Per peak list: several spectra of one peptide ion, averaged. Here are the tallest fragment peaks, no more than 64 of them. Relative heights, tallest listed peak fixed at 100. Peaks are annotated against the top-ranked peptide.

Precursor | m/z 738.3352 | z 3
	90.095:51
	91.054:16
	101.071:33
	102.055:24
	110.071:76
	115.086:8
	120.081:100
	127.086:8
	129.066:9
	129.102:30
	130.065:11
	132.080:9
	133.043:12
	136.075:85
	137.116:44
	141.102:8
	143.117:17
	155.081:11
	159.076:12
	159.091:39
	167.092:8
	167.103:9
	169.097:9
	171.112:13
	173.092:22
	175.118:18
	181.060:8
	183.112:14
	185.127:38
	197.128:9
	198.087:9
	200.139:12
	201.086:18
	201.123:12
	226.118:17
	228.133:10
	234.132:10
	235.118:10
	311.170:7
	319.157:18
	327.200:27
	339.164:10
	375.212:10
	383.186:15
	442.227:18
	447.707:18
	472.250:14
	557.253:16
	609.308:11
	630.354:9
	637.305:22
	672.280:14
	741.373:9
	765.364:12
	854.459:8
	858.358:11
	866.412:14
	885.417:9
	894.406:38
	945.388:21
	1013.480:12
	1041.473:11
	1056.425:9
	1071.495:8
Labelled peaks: 185.13 y1 +R(+10), 327.20 y3 +AA, 442.23 y4 +D, 557.25 y5 +D, 672.28 y6 +D, 858.36 y7 +W, 945.39 y8 +S, 375.21 b3 +R(+10)AH, 637.31 b5 +FD, 319.16 b5²⁺, 765.36 b7 +AG, 383.19 b7²⁺, 894.41 b8 +E, 447.71 b8²⁺, 1041.47 b9 +F, 1056.43 y9-NH3, 609.31 a5, 866.41 a8, 1013.48 a9, 129.07 AG internal, 200.14 VQ-CO internal, 228.13 VQ internal, 101.07 imm. Q, 102.06 imm. E, 110.07 imm. H, 120.08 imm. F, 159.09 imm. W
Match: R(+10)AHFDAGEFVQSWDDDAAR(+10)
Match confidence: almost certain, 99%
Close rivals: none
PTMs: a heavy SILAC label on R1 and a heavy SILAC label on R19
Molecular formula: C83[13C]12H133N21[15N]8O32
Calculated monoisotopic mass: 2211.9837 Da
Intensity explained: 52%
Protein match: Hydrogenase-1 small chain (hyaA, P69739)
Protein positions: 238-256

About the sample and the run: Sampled organism(s): Escherichia coli. The data were collected using HCD fragmentation.